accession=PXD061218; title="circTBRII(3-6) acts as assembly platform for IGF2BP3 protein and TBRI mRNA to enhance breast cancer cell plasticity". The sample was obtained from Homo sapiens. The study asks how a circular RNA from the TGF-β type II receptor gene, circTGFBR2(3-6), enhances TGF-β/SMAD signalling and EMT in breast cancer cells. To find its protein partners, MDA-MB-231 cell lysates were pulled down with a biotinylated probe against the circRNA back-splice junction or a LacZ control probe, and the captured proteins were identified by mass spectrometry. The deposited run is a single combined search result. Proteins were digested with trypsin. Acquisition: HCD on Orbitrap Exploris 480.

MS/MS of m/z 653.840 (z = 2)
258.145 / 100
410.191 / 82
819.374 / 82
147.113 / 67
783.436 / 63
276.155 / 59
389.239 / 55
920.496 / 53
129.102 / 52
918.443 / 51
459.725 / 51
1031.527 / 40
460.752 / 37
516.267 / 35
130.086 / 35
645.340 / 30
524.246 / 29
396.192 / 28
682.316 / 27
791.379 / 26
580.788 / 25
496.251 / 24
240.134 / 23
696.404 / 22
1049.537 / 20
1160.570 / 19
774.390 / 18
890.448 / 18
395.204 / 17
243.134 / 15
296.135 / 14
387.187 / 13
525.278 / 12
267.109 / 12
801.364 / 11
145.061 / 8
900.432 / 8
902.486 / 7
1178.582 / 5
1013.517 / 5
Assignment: SGLEHSAHVLEK
Conf.: 0.99
Matched intensity: 94%; Bond coverage: 10 of 11; Cleavage: one end was not made by the enzyme
Assignments: {"b3": 258.145, "b8(2+)": 410.191, "b8": 819.374, "y1": 147.113, "y7": 783.436, "y2": 276.155, "y3": 389.239, "y8": 920.496, "y1-H2O": 129.102, "b9": 918.443, "b9(2+)": 459.725, "b10": 1031.527, "y8(2+)": 460.752, "b10(2+)": 516.267, "y1-NH3": 130.086, "b5": 524.246, "b7": 682.316, "a8": 791.379, "b11(2+)": 580.788, "a5": 496.251, "b3-H2O": 240.134, "y6": 696.404, "y9": 1049.537, "b11": 1160.570, "a9": 890.448, "internal-SAHV": 395.204, "internal-LE": 243.134, "internal-HSA": 296.135, "b4": 387.187, "y9(2+)": 525.278, "internal-EH": 267.109, "b8-H2O": 801.364, "b2": 145.061, "b9-H2O": 900.432, "y8-H2O": 902.486, "b10-H2O": 1013.517}